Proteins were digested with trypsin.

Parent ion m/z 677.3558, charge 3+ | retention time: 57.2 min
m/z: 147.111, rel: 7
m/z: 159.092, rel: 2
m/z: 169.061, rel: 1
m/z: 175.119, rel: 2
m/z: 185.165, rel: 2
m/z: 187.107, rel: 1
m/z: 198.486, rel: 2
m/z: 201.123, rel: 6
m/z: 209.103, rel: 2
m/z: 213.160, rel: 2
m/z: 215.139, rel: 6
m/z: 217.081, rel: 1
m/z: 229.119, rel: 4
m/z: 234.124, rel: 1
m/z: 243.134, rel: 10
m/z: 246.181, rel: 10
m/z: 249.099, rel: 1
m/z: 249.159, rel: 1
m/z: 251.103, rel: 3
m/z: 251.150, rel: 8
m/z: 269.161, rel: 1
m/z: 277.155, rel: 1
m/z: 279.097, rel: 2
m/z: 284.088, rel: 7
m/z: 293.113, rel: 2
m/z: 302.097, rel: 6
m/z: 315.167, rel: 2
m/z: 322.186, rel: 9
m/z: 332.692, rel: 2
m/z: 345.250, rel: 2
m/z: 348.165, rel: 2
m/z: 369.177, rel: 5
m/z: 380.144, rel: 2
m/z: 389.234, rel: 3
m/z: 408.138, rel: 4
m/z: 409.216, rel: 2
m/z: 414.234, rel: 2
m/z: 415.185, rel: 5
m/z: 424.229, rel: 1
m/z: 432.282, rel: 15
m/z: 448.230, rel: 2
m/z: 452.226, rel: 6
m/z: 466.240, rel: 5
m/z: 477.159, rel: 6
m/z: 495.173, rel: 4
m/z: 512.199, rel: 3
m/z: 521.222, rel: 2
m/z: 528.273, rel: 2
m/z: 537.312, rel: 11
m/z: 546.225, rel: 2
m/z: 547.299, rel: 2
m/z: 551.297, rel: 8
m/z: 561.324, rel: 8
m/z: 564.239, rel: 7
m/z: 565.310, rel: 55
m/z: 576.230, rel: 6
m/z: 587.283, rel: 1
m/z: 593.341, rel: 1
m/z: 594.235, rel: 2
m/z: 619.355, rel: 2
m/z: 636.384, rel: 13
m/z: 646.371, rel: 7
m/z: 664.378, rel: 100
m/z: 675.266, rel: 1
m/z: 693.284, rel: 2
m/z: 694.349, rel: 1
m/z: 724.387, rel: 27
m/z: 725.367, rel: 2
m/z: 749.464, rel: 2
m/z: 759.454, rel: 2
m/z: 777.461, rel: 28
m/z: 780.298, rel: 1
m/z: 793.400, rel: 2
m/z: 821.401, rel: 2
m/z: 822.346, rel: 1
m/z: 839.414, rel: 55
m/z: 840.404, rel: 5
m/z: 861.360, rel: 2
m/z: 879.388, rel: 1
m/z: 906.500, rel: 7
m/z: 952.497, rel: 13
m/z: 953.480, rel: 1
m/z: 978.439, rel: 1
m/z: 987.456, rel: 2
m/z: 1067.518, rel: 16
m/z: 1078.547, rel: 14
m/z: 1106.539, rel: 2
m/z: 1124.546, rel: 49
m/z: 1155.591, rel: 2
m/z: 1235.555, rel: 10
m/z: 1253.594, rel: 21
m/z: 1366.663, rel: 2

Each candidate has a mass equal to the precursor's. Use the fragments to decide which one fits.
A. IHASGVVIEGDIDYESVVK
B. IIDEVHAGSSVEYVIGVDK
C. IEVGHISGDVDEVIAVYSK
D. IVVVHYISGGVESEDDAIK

(A)
How many b and y ions does each candidate match? 23 for A, 1 for B, 2 for C and 2 for D.

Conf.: firm, 99%
Assigned peaks:
147.111 y1
246.181 y2
345.250 y3
432.282 y4
561.324 y5
724.387 y6
839.414 y7
952.497 y8
1067.518 y9
1124.546 y10
1253.594 y11
1366.663 y12
251.150 b2
322.186 b3
409.216 b4
466.240 b5
565.310 b6
664.378 b7
332.692 b7++
777.461 b8
389.234 b8++
906.500 b9
1078.547 b11
821.401 y7-H2O
1106.539 y10-H2O
448.230 b5-H2O
547.299 b6-H2O
646.371 b7-H2O
759.454 b8-H2O
537.312 a6
636.384 a7
749.464 a8
185.165 VI-CO internal
187.107 SV internal
201.123 DI-CO internal
209.103 HA internal
213.160 VI internal
215.139 IE-CO internal
217.081 ES internal
229.119 DI internal
243.134 IE internal
251.103 DY-CO internal
279.097 DY internal
284.088 EGD-H2O internal
293.113 YE internal
302.097 EGD internal
315.167 ASGV internal
380.144 YES internal
408.138 DYE internal
415.185 IEGD internal
495.173 DYES internal
521.222 IDYE internal